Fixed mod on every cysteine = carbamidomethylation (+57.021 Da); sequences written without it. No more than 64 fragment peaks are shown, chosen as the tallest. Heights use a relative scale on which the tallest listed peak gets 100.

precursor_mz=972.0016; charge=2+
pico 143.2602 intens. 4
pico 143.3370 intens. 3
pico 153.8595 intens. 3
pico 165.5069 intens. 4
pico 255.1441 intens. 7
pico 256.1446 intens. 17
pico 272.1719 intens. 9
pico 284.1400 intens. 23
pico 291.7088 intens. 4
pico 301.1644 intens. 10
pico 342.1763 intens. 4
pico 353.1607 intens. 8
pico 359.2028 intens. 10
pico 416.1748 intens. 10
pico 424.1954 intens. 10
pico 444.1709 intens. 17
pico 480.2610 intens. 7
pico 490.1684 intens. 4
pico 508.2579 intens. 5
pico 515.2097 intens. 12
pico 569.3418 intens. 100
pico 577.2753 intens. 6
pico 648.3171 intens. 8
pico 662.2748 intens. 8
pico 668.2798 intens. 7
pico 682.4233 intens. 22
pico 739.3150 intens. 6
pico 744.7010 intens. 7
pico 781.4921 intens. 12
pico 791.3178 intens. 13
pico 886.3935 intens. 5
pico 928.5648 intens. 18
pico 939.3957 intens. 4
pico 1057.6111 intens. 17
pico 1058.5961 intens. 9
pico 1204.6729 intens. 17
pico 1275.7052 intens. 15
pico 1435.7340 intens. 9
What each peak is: 255.1441 [y2-17] | 256.1446 [int. PW-28] | 272.1719 [y2] | 284.1400 [int. PW] | 342.1763 [y3-17] | 359.2028 [y3] | 444.1709 [int. PWC] | 480.2610 [a4] | 508.2579 [b4] | 515.2097 [int. PWCA] | 569.3418 [y5] | 662.2748 [int. PWCAF] | 668.2798 [b5] | 682.4233 [y6] | 739.3150 [b6] | 781.4921 [y7] | 791.3178 [int. PWCAFE] | 886.3935 [b7] | 928.5648 [y8] | 1057.6111 [y9] | 1204.6729 [y10] | 1275.7052 [y11] | 1435.7340 [y12]
Proposed peptide: [Gln->pyro-Glu]-QIPWCAFEFVIPLSPR (near certain)
Modifications: cyclisation to pyroglutamate on the N-terminus
Calculated monoisotopic mass: 1941.9811 Da
Precursor mass error: +3.9 ppm
Intensity explained: 80%
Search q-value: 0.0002

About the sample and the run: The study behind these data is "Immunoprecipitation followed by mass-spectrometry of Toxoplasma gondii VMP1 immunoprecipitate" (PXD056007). Source species: Toxoplasma gondii RH. Recorded for this sample: strain: RH TIR1; material: tachyzoites grown in human foreskin fibroblasts; genotype: VMP1 auxin-inducible degron, HA-tagged; treatment: no auxin (IAA); time: 48 h post-infection; extract: anti-HA immunoprecipitate. Digest: trypsin. Run on Q Exactive HF, fragmented with HCD.